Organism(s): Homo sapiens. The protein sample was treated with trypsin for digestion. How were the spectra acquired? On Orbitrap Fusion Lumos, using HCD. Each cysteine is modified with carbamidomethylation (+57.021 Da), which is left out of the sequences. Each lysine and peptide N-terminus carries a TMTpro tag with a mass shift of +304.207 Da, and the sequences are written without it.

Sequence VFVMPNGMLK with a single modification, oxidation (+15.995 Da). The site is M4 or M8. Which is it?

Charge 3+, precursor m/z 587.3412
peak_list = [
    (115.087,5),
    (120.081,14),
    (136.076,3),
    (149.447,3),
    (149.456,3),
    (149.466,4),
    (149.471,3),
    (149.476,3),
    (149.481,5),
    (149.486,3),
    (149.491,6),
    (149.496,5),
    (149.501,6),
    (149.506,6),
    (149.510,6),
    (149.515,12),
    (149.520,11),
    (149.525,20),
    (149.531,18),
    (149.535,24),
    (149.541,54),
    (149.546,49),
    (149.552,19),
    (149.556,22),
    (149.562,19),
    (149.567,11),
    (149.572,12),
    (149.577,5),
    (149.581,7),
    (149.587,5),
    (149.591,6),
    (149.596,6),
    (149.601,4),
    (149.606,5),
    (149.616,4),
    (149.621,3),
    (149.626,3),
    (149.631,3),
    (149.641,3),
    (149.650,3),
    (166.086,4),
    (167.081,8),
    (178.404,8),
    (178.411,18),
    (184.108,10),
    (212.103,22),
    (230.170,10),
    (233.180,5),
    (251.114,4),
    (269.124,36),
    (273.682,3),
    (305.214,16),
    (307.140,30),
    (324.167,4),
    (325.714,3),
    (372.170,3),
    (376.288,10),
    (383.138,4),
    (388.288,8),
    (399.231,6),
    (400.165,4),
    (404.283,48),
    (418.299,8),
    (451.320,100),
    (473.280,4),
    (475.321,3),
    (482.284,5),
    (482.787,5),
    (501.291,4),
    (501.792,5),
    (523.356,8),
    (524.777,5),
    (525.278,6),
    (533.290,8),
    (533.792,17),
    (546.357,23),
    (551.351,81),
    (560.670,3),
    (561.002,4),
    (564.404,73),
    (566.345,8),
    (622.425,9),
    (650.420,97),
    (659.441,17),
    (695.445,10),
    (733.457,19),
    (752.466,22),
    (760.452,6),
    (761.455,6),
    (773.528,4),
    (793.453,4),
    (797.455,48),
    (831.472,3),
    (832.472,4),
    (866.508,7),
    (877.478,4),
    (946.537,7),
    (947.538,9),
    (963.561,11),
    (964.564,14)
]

Localization to M4 is in line with y4 at 752.466, b4 at 797.455 and y6 at 963.561; localization to M8 is not. The site turns out to be M4: VFVM[Oxidation]PNGMLK.

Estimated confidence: 99%
Fragment matches:
y1	451.320
y2	564.404
y3	695.445
y4	752.466
y5	866.508
y6	963.561
y6²⁺	482.284
b1	404.283
b2	551.351
b3	650.420
b4	797.455
y6-NH3	946.537
b4-CH4SO	733.457
a1	376.288
a2	523.356
a3	622.425
internal-PN-CO	184.108
internal-PN	212.103
internal-PNG	269.124
internal-PNGM	400.165
Imm-F	120.081
whole tag	305.214
y6²⁺ 13C	482.787